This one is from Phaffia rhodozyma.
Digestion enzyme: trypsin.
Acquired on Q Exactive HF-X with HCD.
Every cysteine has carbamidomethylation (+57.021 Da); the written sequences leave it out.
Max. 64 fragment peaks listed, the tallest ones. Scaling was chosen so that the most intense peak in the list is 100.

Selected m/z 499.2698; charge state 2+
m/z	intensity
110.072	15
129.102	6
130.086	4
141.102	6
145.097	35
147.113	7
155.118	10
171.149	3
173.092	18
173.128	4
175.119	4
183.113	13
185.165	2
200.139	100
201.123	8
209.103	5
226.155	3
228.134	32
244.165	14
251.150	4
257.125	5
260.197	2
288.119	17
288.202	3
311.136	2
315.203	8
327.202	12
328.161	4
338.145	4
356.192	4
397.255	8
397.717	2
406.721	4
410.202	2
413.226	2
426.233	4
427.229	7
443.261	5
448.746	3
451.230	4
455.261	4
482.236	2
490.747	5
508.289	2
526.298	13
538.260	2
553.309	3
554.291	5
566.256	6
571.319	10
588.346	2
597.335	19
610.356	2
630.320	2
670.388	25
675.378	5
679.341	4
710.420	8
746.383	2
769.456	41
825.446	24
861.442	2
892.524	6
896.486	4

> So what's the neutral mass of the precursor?
It is 996.525 Da, since (m/z − 1.00728) × 2 gives that value.

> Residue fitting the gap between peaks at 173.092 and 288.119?
The interval measures 115.027 and matches aspartate (D), residue mass 115.027.

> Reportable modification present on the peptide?
None.

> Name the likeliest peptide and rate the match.
TADIAEHLK (99%)

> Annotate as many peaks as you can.
a2	145.10
y7	825.45
y5	597.34
b2	173.09
b3	288.12
imm(H)	110.07
y4	526.30
y6	710.42
y3	397.26
y1	147.11
y1-H2O	129.10
int. IAEH	451.23
int. AEH	338.15
y1-NH3	130.09
y8	896.49
y8 2+	448.75
y4-H2O	508.29
y7 2+	413.23
y2	260.20

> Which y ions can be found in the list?
y1, y2, y3, y4, y5, y6, y7 and y8.

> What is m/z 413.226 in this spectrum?
The peak at m/z 413.226 belongs to y7 2+, i.e. the last 7 residues (DIAEHLK), charge 2+.

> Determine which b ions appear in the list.
b2 and b3.